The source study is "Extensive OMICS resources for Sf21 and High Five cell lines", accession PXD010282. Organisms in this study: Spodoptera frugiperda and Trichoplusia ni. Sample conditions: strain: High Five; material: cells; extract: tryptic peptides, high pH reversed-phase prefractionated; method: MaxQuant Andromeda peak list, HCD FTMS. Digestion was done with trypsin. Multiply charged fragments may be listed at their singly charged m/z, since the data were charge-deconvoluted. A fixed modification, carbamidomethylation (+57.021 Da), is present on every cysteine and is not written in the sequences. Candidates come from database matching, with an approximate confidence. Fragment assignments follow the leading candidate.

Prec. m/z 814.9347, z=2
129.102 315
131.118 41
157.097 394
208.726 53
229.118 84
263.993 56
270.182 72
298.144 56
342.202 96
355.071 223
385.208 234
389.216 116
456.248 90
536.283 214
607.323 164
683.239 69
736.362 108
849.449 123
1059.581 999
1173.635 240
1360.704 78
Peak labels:
389.216,y4
536.283,y5
607.323,y6
736.362,y7
849.449,y8
1059.581,y10
1173.635,y11
157.097,b1
270.182,b2
385.208,b3
456.248,b4
129.102,a1
229.118,int(LD)
Possible sequences:
  [Carbamyl]-ILDANPILEAFGNAK, probability 90%
Modified residues: carbamylation on the N-terminus
Precursor error: -1.3 ppm
Bond coverage: 10 of 14
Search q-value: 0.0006
Neutral mass: 1627.855 Da
Stretches of unproven order: P6-I7, G12-K15